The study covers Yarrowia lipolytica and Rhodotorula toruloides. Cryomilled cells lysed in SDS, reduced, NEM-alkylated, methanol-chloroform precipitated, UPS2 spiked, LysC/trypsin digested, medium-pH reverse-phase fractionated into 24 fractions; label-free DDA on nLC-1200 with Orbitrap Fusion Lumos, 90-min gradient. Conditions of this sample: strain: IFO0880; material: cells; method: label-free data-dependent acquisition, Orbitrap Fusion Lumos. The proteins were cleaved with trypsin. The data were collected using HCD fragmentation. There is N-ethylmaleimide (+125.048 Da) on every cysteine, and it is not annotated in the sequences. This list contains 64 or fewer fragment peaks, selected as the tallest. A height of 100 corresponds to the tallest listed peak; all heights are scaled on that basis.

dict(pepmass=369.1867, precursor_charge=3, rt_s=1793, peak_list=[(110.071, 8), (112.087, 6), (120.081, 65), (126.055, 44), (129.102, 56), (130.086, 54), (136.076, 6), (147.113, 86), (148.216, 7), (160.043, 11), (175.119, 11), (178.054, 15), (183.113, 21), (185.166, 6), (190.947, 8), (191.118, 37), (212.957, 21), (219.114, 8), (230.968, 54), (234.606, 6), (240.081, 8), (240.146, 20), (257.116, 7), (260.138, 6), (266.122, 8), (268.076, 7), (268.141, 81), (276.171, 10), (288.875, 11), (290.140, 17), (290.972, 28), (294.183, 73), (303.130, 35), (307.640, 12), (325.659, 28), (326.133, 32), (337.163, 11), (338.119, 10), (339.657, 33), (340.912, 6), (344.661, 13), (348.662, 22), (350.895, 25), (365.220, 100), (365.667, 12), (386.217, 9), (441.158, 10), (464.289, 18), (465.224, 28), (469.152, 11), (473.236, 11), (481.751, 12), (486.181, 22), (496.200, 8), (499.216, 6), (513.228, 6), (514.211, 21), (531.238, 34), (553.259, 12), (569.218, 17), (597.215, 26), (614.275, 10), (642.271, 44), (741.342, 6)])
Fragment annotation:
  112.087 imm. R-17
  120.081 imm. F
  129.102 y1-18
  130.086 y1-17
  147.113 y1
  183.113 y3^2
  268.141 b2-18
  276.171 y2-18
  294.183 y2
  365.220 y3
  464.289 y4
  496.200 b3-18
  513.228 int. RCQ
  514.211 b3
  614.275 a4
  642.271 b4
  741.342 b5
First choice: ERCQVAFK
Confidence in the match: 0.99
Alternative assignments: none in contention
Modifications: only the fixed ones
Formula: C48H76N14O14S
Calculated mass: 1104.5386 Da
Error: -0.3 ppm
Share of listed intensity explained: 46%
Backbone bonds with an ion: 5 of 7
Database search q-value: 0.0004
Residues the ladder does not order: E1-C3